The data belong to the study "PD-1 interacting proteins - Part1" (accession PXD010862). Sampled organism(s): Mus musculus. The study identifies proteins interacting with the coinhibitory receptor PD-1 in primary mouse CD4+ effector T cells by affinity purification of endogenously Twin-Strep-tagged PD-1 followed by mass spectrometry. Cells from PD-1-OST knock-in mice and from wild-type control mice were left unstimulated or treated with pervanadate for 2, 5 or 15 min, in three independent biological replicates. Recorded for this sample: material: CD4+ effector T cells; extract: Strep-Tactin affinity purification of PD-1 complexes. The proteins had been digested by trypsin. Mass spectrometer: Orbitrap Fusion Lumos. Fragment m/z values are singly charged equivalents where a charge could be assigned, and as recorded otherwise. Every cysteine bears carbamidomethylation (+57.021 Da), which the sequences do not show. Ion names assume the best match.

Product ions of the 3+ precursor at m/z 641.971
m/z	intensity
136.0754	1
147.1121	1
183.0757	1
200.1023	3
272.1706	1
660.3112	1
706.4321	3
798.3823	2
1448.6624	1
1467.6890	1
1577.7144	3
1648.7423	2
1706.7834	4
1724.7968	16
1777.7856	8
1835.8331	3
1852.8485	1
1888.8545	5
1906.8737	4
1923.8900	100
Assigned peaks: none
Rank 1: unknown
Measured neutral mass: 1922.891 Da